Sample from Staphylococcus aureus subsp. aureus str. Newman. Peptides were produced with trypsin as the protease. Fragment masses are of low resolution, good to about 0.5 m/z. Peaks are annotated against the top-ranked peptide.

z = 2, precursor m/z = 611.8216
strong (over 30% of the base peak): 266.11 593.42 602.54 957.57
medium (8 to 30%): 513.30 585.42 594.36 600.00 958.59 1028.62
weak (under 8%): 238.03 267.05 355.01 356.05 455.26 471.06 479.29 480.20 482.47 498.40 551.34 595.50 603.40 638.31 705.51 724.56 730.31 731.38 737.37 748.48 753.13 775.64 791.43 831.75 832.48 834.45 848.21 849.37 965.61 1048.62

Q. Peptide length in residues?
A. Residue count: 10.

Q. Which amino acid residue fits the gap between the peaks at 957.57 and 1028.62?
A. Here the gap is 71.05, a match for alanine (A) with its residue mass of 71.04.

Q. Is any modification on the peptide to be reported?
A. Yes. Modification entry: carbamidomethylation on the N-terminus and carbamidomethylation on C4.

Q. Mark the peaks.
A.
585.42 y5
957.57 y8
479.29 y8^2+
1028.62 y9
266.11 b2
638.31 b5
737.37 b6
1048.62 b9
832.48 b7-18
602.54 parent-18^2+
958.59 y8 isotope

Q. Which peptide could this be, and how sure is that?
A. [Carbamidomethyl]-HAPC[Carbamidomethyl]DVLVVR (confidence 85%); else other (confidence 15%)

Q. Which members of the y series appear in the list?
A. y5, y8 and y9.

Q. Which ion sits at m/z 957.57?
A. The ion observed at m/z 957.57 is y8. It represents the last 8 residues (PCDVLVVR), charge 1+.